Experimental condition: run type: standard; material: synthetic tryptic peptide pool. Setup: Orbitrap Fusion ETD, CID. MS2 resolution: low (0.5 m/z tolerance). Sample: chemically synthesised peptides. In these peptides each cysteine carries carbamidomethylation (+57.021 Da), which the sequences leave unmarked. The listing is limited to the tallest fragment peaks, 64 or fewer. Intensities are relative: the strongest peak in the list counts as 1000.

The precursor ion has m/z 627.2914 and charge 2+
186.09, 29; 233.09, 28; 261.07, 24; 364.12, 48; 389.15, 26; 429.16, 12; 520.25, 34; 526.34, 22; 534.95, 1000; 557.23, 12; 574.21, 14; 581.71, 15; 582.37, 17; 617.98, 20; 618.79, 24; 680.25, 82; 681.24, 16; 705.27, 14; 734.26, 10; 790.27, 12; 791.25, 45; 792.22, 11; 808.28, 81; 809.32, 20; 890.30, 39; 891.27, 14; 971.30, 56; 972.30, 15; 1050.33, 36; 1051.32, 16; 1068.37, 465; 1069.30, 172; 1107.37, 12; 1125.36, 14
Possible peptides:
* GKPYQCGVCGK, probability 0.99
Modified residues: only the fixed ones
Molecular formula: C52H84N16O16S2
Calculated mass: 1252.5693 Da
Precursor mass error: -0.8 ppm
Cleavages seen: 8 of 10
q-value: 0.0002
Labelled peaks:
mz,ion
534.95,y9^2
1068.37,y9
1069.30,y9 iso1
680.25,y6
808.28,y7
971.30,y8
364.12,y3
890.30,b8
1050.33,b9
520.25,y5
261.07,y5^2
809.32,y7 iso1
681.24,y6 iso1
972.30,y8 iso1
891.27,b8 iso1
574.21,b5
557.23,b5-NH3
1107.37,b10
429.16,b4-NH3
734.26,b6